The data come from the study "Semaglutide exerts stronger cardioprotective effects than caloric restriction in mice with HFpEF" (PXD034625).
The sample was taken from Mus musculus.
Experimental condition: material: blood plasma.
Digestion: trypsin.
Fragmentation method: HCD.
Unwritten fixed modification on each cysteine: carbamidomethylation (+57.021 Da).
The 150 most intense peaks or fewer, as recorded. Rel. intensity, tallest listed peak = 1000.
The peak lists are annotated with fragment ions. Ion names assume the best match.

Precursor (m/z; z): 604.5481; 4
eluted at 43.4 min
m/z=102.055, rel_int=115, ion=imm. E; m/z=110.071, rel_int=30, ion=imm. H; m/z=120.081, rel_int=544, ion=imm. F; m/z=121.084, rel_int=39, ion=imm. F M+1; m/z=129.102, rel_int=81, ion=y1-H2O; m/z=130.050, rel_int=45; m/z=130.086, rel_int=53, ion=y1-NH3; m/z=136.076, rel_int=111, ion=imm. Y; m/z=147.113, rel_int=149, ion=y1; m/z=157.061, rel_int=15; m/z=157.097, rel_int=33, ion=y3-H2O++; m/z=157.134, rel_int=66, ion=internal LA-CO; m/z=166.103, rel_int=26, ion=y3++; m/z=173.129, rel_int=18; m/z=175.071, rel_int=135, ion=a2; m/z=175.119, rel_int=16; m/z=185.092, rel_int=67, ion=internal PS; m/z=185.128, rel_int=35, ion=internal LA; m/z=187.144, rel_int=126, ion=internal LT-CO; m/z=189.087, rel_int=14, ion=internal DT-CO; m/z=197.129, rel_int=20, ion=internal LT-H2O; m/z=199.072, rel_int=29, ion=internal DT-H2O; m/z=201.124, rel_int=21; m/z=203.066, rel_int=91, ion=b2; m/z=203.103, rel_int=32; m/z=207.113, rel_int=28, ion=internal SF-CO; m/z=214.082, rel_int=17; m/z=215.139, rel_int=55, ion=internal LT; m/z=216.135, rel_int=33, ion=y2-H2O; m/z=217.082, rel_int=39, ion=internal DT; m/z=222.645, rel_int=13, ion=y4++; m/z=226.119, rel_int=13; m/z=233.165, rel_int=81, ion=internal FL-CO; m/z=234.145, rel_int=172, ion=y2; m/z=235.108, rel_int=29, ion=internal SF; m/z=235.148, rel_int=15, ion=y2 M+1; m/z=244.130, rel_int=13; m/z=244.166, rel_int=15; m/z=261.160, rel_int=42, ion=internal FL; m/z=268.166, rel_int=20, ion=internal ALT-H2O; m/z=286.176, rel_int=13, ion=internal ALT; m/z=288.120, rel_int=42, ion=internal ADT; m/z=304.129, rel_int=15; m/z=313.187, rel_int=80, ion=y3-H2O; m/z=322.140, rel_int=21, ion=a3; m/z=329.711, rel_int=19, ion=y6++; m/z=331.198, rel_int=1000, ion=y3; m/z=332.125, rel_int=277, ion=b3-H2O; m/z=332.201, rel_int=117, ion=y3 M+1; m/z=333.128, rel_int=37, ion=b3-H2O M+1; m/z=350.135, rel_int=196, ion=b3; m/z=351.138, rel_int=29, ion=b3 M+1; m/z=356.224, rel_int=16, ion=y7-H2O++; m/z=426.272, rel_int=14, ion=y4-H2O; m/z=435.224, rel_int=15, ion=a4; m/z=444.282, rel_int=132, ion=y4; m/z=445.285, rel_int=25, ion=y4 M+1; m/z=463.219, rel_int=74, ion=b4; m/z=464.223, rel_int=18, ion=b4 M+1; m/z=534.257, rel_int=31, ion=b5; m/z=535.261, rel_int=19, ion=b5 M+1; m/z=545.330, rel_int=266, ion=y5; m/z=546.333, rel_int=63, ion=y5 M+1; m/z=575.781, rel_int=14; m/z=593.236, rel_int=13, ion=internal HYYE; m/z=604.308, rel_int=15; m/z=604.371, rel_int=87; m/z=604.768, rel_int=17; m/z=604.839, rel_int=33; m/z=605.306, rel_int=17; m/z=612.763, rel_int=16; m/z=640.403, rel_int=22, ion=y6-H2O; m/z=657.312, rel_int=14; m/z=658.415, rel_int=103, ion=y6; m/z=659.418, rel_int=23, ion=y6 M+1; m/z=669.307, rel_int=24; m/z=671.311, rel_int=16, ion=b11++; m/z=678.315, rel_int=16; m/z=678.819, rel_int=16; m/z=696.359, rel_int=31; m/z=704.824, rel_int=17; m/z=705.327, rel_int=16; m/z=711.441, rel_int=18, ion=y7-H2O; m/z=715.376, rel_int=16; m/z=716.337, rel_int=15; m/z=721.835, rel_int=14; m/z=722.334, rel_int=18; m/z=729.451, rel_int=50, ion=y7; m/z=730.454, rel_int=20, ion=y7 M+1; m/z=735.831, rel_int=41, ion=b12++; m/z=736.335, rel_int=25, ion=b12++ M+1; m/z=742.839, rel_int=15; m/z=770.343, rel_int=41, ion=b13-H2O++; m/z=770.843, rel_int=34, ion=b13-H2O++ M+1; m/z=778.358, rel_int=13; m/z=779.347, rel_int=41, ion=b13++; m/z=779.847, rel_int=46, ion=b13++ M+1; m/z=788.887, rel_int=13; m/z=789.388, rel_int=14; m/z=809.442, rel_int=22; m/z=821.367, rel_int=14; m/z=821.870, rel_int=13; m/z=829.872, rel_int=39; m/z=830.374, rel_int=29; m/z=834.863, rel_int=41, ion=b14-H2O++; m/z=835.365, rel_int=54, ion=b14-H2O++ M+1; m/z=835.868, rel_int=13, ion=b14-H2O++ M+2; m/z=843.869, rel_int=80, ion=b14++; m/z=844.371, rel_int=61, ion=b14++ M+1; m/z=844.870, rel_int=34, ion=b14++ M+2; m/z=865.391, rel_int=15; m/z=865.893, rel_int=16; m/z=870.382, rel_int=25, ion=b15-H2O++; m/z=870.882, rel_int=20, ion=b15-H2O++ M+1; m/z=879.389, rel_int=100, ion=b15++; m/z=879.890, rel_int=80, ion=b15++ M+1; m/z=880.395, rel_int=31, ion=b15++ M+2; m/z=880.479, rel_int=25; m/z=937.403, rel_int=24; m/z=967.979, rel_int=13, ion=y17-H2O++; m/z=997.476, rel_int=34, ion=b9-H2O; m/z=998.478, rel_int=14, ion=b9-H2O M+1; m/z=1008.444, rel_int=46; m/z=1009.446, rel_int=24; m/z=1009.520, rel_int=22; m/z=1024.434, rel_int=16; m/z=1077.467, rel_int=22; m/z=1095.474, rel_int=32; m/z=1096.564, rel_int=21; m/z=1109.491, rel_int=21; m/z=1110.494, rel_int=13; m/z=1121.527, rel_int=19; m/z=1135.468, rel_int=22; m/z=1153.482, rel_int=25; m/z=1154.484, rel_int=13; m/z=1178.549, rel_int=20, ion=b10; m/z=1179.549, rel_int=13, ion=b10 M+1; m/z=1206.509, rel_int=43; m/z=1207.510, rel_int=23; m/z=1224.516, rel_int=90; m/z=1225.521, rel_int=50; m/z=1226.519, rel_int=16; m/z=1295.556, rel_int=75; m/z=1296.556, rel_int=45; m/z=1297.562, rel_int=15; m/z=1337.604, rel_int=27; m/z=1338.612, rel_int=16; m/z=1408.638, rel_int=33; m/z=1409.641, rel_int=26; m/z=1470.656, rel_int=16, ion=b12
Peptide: DSFLADTKHYYESEALTIPSK
Confidence in the match: 99%
Formula: C109H163N25O37 | Precursor error: -0.4 ppm | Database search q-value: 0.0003 | Order not shown by the fragments: D1-S2, D6-Y10